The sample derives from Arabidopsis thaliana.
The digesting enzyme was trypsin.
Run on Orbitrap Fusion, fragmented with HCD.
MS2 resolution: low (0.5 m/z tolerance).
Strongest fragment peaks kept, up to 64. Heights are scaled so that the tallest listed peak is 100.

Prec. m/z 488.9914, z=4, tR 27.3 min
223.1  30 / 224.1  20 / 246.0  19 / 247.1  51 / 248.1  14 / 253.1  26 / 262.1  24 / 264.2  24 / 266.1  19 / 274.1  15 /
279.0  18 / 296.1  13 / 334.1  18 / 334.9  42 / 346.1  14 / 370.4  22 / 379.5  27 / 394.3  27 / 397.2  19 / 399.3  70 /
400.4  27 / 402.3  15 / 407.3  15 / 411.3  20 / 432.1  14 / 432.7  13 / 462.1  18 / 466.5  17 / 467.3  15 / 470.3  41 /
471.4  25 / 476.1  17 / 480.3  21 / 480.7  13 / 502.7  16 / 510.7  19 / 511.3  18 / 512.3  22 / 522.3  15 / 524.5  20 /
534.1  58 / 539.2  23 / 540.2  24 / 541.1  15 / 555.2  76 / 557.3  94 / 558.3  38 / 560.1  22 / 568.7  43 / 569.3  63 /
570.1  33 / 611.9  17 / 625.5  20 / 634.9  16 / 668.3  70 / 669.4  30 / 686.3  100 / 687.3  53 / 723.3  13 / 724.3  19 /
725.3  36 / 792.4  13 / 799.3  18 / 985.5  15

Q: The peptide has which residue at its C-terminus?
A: It is lysine (K).

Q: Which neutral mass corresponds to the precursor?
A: By the relation M = (m/z − 1.00728) × 4, M is 1951.936 Da.

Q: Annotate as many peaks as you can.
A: {"y(2)": 262.1, "a(2)": 264.2, "y(3)": 399.3, "y(13)³⁺ or b(13)³⁺": 466.5, "y(4)": 470.3, "b(5)-H2O or y(5)-H2O": 539.2, "y(5) or b(5)": 557.3, "b(6)-NH3 or y(6)-H2O": 668.3, "y(6)": 686.3, "y(6) iso1": 687.3, "y(7)": 799.3, "y(9)": 985.5}

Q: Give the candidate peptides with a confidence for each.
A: QYAGHKPSVDAIESAHDK
Estimated confidence: confident

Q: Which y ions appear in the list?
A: y2, y3, y4, y6, y7 and y9.

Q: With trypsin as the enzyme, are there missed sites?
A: None present.

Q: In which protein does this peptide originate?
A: Protein CHAPERONE-LIKE PROTEIN OF POR1, chloroplastic (C24_LOCUS15357, A0A5S9XJR6), residues 203 to 220 (shared; other genes: 4).